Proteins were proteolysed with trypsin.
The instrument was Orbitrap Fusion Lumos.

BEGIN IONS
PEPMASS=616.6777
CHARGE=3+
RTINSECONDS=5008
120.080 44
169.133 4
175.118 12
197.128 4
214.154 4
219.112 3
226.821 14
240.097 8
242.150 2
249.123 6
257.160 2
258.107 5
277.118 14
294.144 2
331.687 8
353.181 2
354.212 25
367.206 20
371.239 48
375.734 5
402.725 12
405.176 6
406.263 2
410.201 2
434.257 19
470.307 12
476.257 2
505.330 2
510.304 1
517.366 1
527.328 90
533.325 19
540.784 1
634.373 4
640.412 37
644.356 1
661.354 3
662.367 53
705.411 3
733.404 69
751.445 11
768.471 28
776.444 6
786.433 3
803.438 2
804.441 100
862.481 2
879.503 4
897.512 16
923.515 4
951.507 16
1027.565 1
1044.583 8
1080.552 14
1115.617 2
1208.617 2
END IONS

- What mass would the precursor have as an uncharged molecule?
  1847.011 Da, i.e. (m/z − 1.00728) × 3.

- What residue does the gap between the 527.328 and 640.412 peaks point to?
  Subtraction gives 113.084, which matches the residue mass of leucine or isoleucine (L/I) (113.084).

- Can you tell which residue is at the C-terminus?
  Arginine, R.

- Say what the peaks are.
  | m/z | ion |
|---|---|
| 120.080 | immonium F |
| 169.133 | int VP-CO |
| 175.118 | y1 |
| 197.128 | int VP |
| 214.154 | int QL-CO |
| 219.112 | int AF |
| 240.097 | int EQ-H2O |
| 242.150 | int QL |
| 249.123 | int FE-CO |
| 257.160 | y2-NH3 |
| 258.107 | int EQ |
| 277.118 | int FE |
| 354.212 | y3-NH3 |
| 371.239 | y3 |
| 405.176 | int FEQ |
| 406.263 | a1 |
| 434.257 | b1 |
| 470.307 | y4 |
| 505.330 | a2 |
| 510.304 | y5-NH3 |
| 527.328 | y5 |
| 533.325 | b2 |
| 634.373 | a3 |
| 640.412 | y6 |
| 644.356 | b3-H2O |
| 662.367 | b3 |
| 705.411 | a4 |
| 733.404 | b4 |
| 751.445 | y7-NH3 |
| 768.471 | y7 |
| 776.444 | a5 |
| 786.433 | b5-H2O |
| 804.441 | b5 |
| 879.503 | y8-H2O |
| 897.512 | y8 |
| 923.515 | a6 |
| 951.507 | b6 |
| 1044.583 | y9 |
| 1080.552 | b7 |
| 1115.617 | y10 |
| 1208.617 | b8 |

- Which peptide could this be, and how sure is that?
  (+304.21)-EVEAAFEQLGVPVR
Certainty: high, 99%

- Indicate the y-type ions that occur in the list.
  y1, y3, y4, y5, y6, y7, y8, y9 and y10.

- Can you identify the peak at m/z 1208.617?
  The identity of the m/z 1208.617 peak is b8: the first 8 residues (EVEAAFEQ), charge 1+.

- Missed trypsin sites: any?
  None were missed.